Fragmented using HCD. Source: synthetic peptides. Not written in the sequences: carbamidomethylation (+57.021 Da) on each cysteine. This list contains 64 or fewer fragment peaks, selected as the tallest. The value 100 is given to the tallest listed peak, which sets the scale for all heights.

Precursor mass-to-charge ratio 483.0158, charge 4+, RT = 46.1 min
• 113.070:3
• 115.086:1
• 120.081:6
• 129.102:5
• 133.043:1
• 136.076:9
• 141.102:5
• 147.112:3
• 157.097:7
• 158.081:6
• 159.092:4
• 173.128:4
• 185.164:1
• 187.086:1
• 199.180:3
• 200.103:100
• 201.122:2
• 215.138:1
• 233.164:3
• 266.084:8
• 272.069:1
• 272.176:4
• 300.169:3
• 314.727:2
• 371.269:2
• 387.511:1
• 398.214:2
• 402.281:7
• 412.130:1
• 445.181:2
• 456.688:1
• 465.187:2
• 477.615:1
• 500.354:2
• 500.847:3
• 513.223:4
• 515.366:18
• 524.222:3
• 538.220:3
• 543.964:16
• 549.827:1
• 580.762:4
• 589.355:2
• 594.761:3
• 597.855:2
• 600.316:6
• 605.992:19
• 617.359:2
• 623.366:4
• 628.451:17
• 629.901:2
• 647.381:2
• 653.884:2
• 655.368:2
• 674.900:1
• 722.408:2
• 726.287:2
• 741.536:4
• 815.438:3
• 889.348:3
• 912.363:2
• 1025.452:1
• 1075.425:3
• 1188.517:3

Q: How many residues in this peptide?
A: Peptide length = 15 residues.

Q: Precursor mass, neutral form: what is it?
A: 1928.034 Da, calculated as (m/z − 1.00728) × 4.

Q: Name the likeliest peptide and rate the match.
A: {"IWGEHEICYLLLVRK": "confident, 98%"}

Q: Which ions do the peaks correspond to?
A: 129.10 = y1-H2O, 133.04 = imm C(cam), 136.08 = imm Y, 147.11 = y1, 159.09 = imm W, 272.18 = a2, 300.17 = b2, 314.73 = y5 2+, 371.27 = y6 2+, 402.28 = y3, 513.22 = b8 2+, 515.37 = y4, 543.96 = y13 3+, 589.36 = y9 2+, 594.76 = b9 2+, 605.99 = y14 3+, 628.45 = y5, 653.88 = y10 2+, 722.41 = y11 2+, 741.54 = y6, 815.44 = y13 2+, 1025.45 = b8, 1188.52 = b9

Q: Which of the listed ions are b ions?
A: b2, b8 and b9.

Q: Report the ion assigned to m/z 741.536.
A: The ion y6 gives the peak at m/z 741.536; it corresponds to the last 6 residues (LLLVRK), charge 1+.

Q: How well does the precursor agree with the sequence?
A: The theoretical value, m/z 483.0158, yields a relative error of -0.1 ppm.